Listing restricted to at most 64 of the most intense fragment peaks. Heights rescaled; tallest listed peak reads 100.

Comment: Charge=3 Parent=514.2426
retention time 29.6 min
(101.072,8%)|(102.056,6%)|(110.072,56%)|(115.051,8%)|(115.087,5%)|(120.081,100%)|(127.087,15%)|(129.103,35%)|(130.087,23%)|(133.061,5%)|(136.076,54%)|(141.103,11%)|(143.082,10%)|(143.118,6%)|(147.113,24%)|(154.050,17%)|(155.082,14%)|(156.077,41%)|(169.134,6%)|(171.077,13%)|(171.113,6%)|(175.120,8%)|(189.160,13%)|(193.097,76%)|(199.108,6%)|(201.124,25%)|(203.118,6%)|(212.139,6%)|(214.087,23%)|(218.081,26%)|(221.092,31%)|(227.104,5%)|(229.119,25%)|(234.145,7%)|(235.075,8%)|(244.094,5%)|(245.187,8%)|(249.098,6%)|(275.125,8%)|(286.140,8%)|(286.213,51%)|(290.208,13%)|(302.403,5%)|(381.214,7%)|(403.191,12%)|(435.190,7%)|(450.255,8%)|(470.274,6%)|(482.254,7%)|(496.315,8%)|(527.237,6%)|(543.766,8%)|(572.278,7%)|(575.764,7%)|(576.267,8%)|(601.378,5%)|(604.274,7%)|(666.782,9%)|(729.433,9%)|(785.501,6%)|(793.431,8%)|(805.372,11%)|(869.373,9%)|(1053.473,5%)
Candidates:
#1 GYLGPPHQGPPM[Oxidation]HH, 0.55
Annotation:
193.097  a2
110.072  imm(H)
136.076  imm(Y)
156.077  y1
221.092  b2
543.766  y10-CH4SO++
275.125  y2-H2O
576.267  y10++ iso1
101.072  imm(Q)
572.278  y11-CH4SO++
575.764  y10++
604.274  y11++
527.237  y9++
1053.473  y9

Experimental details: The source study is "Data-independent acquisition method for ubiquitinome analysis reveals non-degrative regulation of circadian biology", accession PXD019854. Origin (species): Homo sapiens. Recorded for this sample: strain: U2OS; material: cells; treatment: MG132 (proteasome inhibitor); dose: 10 µM; time: 4 h; medium: DMEM with 10% fetal bovine serum; extract: diGly (K-ε-GG) antibody enrichment; fraction: pool P1. Proteins were subjected to digestion with trypsin. The instrument in this experiment was Q Exactive; ions were fragmented by HCD.